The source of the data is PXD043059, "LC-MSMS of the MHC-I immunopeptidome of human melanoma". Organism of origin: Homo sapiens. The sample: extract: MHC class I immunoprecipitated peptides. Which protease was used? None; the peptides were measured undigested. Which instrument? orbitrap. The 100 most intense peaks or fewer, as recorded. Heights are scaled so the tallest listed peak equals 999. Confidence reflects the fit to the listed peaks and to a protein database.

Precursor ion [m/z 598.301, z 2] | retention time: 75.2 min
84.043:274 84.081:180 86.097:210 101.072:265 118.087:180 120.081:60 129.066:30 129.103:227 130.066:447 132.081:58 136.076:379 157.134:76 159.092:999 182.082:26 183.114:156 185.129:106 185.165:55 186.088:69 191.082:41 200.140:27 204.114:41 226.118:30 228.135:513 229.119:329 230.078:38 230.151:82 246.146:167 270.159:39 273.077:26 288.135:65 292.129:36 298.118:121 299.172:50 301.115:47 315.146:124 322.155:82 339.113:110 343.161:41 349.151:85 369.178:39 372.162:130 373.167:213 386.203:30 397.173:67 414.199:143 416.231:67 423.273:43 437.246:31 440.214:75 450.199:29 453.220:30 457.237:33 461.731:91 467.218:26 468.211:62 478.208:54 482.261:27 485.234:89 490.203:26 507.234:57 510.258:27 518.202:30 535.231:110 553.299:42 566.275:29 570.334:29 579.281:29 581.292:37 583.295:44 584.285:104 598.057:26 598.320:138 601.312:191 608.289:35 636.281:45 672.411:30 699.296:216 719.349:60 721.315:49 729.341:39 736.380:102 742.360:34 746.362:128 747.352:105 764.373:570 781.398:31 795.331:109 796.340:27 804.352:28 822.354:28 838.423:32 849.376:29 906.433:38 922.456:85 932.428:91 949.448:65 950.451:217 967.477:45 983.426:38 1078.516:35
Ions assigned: 118.087 y1 +V, 246.146 y2 +Q, 230.151 b2 +KT, 416.231 b3 +W, 601.312 b5 +GQ, 764.373 b6 +Y, 950.451 b7 +W, 1078.516 b8 +Q, 228.135 y2-H2O, 229.119 y2-NH3, 584.285 b5-NH3, 746.362 b6-H2O, 747.352 b6-NH3, 467.218 b7-NH3^2, 736.380 a6, 922.456 a7, 349.151 internal-GQY, 478.208 internal-QYW, 535.231 internal-WGQY, 84.081 imm K-NH3, 101.072 imm Q, 136.076 imm Y, 159.092 imm W
Top candidate: KTWGQYWQV, confident, 99%
Chemical formula: C58H78N14O14; Theoretical neutral mass: 1194.5822 Da; Matched intensity: 48%; Backbone bonds with an ion: 6 of 8; Protein's organism: Homo sapiens; Precursor neutral mass: 1194.587 Da